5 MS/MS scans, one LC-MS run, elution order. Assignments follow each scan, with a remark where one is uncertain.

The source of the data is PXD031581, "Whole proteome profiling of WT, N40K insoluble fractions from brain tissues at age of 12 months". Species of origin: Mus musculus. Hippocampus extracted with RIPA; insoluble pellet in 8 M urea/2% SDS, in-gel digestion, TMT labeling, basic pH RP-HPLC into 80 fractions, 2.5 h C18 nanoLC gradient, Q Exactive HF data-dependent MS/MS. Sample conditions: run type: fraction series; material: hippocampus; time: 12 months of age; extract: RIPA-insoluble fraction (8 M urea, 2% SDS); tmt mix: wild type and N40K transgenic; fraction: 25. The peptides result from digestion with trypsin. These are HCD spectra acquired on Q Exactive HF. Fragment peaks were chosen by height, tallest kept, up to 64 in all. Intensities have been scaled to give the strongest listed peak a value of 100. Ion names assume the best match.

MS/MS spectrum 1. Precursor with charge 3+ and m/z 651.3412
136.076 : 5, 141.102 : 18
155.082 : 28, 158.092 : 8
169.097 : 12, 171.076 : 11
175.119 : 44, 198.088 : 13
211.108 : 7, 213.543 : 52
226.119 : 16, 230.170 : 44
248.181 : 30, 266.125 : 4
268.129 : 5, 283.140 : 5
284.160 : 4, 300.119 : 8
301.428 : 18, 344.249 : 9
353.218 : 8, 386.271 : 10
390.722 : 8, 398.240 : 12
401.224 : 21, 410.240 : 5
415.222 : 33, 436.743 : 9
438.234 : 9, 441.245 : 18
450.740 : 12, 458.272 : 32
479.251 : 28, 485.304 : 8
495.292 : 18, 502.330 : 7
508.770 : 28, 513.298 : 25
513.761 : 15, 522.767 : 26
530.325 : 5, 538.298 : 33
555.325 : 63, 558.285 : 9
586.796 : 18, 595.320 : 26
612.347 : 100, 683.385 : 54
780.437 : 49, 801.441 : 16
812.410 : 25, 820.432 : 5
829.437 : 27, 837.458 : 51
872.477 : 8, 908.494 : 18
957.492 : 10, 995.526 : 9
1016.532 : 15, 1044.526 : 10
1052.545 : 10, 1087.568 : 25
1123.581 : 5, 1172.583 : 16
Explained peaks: 175.119 (y1 +R); 458.272 (y4 +P[Oxidation]GL); 555.325 (y5 +P); 612.347 (y6 +G); 683.385 (y7 +A); 780.437 (y8 +P); 390.722 (y8++); 837.458 (y9 +G); 908.494 (y10 +A); 995.526 (y11 +S); 1052.545 (y12 +G); 1123.581 (y13 +A); 386.271 (b1 +[TMT6plex]-R); 530.325 (b3 +GS); 829.437 (b6 +P[Oxidation]GE); 415.222 (b6++); 450.740 (b7++ +A); 957.492 (b8 +G); 479.251 (b8++); 1044.526 (b9 +S); 522.767 (b9++); 558.285 (b10++ +A); 1172.583 (b11 +G); 586.796 (b11++); 158.092 (y1-NH3); 441.245 (y4-NH3); 538.298 (y5-NH3); 595.320 (y6-NH3); 820.432 (y9-NH3); 513.298 (b3-NH3); 812.410 (b6-NH3); 513.761 (b9-H2O++); 502.330 (a3); 801.441 (a6); 1016.532 (a9); 141.102 (int PA-CO); 155.082 (int GP); 169.097 (int PA); 171.076 (int P[Oxidation]G); 211.108 (int PP[Oxidation]); 226.119 (int AGP); 268.129 (int GPP[Oxidation]); 283.140 (int GPAG); 284.160 (int P[Oxidation]GL); 300.119 (int P[Oxidation]GE); 230.170 (intact tag)
Candidates, best first:
1. [TMT6plex]-RGSP[Oxidation]GEAGSAGPAGPP[Oxidation]GLR | 70%
Measured neutral mass: 1951.002 Da

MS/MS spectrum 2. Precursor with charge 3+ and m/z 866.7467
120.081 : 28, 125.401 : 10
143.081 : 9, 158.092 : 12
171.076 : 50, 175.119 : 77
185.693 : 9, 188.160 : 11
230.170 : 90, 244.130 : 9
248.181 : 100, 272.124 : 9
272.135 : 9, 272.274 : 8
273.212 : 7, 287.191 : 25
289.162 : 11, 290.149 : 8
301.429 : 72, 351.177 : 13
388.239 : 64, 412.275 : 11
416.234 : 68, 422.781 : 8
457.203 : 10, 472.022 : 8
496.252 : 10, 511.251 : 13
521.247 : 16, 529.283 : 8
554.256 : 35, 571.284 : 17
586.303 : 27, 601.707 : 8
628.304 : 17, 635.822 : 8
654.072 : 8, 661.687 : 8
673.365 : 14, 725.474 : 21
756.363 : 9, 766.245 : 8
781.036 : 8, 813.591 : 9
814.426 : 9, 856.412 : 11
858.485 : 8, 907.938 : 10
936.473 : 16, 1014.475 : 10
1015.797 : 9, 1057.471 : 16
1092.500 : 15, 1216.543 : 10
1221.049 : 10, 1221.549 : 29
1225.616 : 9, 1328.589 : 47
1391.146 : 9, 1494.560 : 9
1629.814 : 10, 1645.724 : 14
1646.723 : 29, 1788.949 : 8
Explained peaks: 175.119 (y1 +R); 571.284 (y5); 628.304 (y6 +G); 756.363 (y7 +Q); 1057.471 (y10 +P[Oxidation]GM); 1328.589 (y13 +P[Oxidation]GT); 1645.724 (y16 +P[Oxidation]GF); 287.191 (b1 +[TMT6plex]-G); 416.234 (b2 +E); 529.283 (b3 +P[Oxidation]); 586.303 (b4 +G); 635.822 (b11++); 856.412 (b16++); 1014.475 (b19++ +MQG); 158.092 (y1-NH3); 457.203 (y4-NH3); 554.256 (y5-NH3); 936.473 (b8-NH3); 388.239 (a2); 143.081 (int P[Oxidation]G-CO); 171.076 (int P[Oxidation]G); 272.124 (int P[Oxidation]GT); 120.081 (imm F); 230.170 (intact tag)
Candidates, best first:
1. [TMT6plex]-GEP[Oxidation]GPGGRP[Oxidation]GFP[Oxidation]GTP[Oxidation]GMQGPP[Oxidation]GER | 40%
Measured neutral mass: 2597.218 Da

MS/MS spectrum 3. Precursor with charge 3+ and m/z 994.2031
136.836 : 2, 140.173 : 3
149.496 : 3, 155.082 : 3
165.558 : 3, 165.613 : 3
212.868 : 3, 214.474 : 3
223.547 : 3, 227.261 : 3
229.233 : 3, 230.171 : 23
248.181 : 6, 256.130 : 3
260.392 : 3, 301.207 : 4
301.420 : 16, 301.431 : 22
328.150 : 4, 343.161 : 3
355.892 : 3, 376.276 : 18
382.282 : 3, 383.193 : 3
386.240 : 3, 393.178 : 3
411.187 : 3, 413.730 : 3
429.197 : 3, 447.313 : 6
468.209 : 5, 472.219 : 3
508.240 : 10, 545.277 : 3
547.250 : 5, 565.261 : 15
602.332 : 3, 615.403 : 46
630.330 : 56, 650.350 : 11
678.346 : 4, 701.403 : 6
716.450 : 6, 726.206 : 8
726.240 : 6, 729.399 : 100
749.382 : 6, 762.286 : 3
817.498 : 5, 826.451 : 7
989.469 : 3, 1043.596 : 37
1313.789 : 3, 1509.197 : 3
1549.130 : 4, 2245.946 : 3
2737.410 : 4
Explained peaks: 376.276 (y1 +K[TMT6plex]); 447.313 (y2 +A); 615.403 (y4 +PA); 716.450 (y5 +T); 817.498 (y6 +T); 1043.596 (y8 +PE); 301.207 (b1 +[TMT6plex]-A); 630.330 (b4 +AEE); 729.399 (b5 +V); 826.451 (b6 +P); 602.332 (a4); 701.403 (a5); 328.150 (int PET); 411.187 (int PPSE); 429.197 (int AEEV); 468.209 (int PPSEG); 508.240 (int PPPSE); 565.261 (int PPPSEG); 230.171 (intact tag)
Candidates, best first:
1. [TMT6plex]-AAEEVPPPSEGLASTATVPETTPAAK[TMT6plex] at M+1 | 90%
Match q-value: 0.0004
Organism: Mus musculus
Measured neutral mass: 2979.587 Da (M+1 peak)

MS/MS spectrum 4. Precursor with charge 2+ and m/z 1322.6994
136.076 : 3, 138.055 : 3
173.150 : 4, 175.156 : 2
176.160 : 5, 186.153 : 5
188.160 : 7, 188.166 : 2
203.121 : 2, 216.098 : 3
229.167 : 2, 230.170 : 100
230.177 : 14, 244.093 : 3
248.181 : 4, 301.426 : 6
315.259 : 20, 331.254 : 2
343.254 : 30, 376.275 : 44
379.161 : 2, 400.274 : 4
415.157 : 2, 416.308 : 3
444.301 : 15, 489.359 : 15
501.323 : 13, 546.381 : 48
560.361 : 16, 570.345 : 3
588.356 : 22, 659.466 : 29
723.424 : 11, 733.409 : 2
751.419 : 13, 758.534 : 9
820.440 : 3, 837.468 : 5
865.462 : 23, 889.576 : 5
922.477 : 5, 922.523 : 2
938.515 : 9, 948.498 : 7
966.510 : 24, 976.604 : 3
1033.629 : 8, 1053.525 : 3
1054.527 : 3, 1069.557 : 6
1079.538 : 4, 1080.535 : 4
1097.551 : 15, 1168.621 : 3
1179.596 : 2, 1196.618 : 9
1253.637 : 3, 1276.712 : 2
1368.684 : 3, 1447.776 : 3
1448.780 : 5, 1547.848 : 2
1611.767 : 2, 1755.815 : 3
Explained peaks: 376.275 (y1 +K[TMT6plex]); 489.359 (y2 +L); 546.381 (y3 +G); 659.466 (y4 +L); 758.534 (y5 +V); 889.576 (y6 +M); 976.604 (y7 +S); 1033.629 (y8 +G); 1276.712 (y10 +NE); 343.254 (b1 +[TMT6plex]-L); 444.301 (b2 +T); 501.323 (b3 +G); 588.356 (b4 +S); 751.419 (b5 +Y); 865.462 (b6 +N); 966.510 (b7 +T); 1097.551 (b8 +M); 1196.618 (b9 +V); 1253.637 (b10 +G); 1611.767 (b13 +N[Deamidated]NE); 1755.815 (b15 +GS); 570.345 (b4-H2O); 733.409 (b5-H2O); 948.498 (b7-H2O); 1079.538 (b8-H2O); 1179.596 (b9-NH3); 315.259 (a1); 416.308 (a2); 560.361 (a4); 723.424 (a5); 837.468 (a6); 938.515 (a7); 1069.557 (a8); 1168.621 (a9); 216.098 (int NT); 244.093 (int NE); 379.161 (int YNT); 136.076 (imm Y); 230.170 (intact tag); 1080.535 (b8-H2O isotope)
Candidates, best first:
1. [TMT6plex]-LTGSYNTMVGN[Deamidated]NEGSMVLGLK[TMT6plex] | 90%
2. [TMT6plex]-LTGSYNTMVGNNEGSMVLGLK[TMT6plex] at M+1 | 10%
The extra dalton could be deamidation or an isotope peak.
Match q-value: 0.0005
Organism: Mus musculus
Measured neutral mass: 2643.384 Da

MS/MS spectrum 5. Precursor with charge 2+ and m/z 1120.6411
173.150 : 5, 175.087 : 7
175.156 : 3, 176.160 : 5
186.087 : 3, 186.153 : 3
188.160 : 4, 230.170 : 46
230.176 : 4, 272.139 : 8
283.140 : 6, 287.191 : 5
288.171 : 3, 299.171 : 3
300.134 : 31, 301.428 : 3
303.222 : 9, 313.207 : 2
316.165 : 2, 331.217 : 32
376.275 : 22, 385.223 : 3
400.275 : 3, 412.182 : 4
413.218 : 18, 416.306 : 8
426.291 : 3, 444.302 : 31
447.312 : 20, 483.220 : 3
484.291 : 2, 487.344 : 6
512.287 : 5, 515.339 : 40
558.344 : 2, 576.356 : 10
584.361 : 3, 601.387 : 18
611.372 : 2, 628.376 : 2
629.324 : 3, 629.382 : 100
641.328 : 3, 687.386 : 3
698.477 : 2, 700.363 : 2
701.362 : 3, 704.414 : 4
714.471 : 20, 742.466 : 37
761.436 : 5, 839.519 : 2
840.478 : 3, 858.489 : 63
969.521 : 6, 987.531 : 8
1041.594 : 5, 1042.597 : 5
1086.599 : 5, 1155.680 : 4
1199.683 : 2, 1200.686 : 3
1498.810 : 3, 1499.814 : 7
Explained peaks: 376.275 (y1 +K[TMT6plex]); 447.312 (y2 +A); 576.356 (y3 +E); 704.414 (y4 +Q); 761.436 (y5 +G); 858.489 (y6 +P); 987.531 (y7 +E); 1086.599 (y8 +V); 1199.683 (y9 +I); 1498.810 (y11 +PW[Oxidation]); 331.217 (b1 +[TMT6plex]-T); 444.302 (b2 +L); 515.339 (b3 +A); 629.382 (b4 +N); 742.466 (b5 +L); 839.519 (b6 +P); 1041.594 (b7 +W[Oxidation]); 558.344 (y3-H2O); 687.386 (y4-NH3); 840.478 (y6-H2O); 969.521 (y7-H2O); 426.291 (b2-H2O); 611.372 (b4-H2O); 303.222 (a1); 416.306 (a2); 487.344 (a3); 601.387 (a4); 714.471 (a5); 186.087 (int AN); 272.139 (int PW[Oxidation]-CO); 283.140 (int PGQ); 288.171 (int W[Oxidation]I-CO); 299.171 (int LAN); 300.134 (int PW[Oxidation]); 316.165 (int W[Oxidation]I); 412.182 (int EPGQ); 413.218 (int LPW[Oxidation]); 483.220 (int PGQEA); 512.287 (int PW[Oxidation]IV); 641.328 (int PW[Oxidation]IVE); 230.170 (intact tag); 1042.597 (b7 isotope); 1200.686 (y9 isotope)
Candidates, best first:
1. [TMT6plex]-TLANLPW[Oxidation]IVEPGQEAK[TMT6plex] | 70%
Measured neutral mass: 2239.268 Da